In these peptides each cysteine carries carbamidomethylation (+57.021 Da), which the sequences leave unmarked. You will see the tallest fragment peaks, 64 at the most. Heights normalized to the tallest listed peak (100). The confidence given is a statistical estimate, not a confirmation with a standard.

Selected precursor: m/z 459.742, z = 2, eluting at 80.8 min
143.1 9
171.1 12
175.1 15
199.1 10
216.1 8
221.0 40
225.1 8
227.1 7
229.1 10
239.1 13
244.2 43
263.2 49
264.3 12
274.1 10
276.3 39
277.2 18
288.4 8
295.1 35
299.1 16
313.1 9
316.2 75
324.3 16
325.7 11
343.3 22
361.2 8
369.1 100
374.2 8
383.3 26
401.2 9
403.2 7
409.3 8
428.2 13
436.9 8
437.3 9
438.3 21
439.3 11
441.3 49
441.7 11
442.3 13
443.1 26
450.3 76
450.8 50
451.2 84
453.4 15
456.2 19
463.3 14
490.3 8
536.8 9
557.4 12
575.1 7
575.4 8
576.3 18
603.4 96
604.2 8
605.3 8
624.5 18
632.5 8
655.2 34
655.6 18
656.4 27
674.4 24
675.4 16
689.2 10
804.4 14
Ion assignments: y1 (175.1), a2 (288.4), b2 (316.2), y3 (343.3), p-H2O(2+) (450.3), y4 (456.2), b3 (463.3), b4 (576.3), y5 (603.4), y5+i (604.2)
Assignment: WEFIAPR 0.85
Modifications: none | Calculated monoisotopic mass: 917.4759 Da | Cleavages seen: 4 of 6 | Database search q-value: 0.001 | Source protein: LAA1-like C-terminal TPR repeats domain-containing protein (AB1Y20_022238, A0AB34JHT4) | Taxon: Prymnesium parvum | Observed mass: 917.469 Da | Order taken from the database: W1-E2, A5-P6

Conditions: The sample is from Prymnesium parvum. Sample conditions: strain: 12B1; material: lyophilized cell pellet; extract: tryptic peptides (urea/SDS lysate). Proteins were digested with trypsin. For these measurements the instrument was Orbitrap Fusion and fragmentation was done by CID. Fragment tolerance: 0.5 m/z.